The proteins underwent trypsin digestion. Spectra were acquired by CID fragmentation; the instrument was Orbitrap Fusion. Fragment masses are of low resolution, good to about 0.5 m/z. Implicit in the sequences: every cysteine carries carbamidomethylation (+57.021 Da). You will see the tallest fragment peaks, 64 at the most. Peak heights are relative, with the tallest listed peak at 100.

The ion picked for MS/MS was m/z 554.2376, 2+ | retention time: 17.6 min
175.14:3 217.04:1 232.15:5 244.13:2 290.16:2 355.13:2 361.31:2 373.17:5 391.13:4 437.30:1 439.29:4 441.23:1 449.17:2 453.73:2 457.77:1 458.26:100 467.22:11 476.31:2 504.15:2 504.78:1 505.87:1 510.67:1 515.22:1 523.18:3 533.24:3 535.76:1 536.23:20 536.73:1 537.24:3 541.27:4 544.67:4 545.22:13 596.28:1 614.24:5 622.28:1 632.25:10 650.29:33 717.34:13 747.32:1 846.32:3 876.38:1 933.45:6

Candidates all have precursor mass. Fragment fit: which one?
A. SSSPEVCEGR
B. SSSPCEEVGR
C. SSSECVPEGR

Candidate C: SSSECVPEGR. Matches among the b and y ions: 9 for A, 7 for B and 13 for C.

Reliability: confident, 99%
Annotated peaks: 232.15 (y2), 244.13 (b3-H2O), 373.17 (b4-H2O), 391.13 (b4), 458.26 (y4), 467.22 (y8++), 523.18 (a5), 533.24 (b5-H2O), 545.22 (p-H2O++), 632.25 (b6-H2O), 650.29 (b6), 717.34 (y6), 747.32 (b7), 846.32 (y7), 876.38 (b8)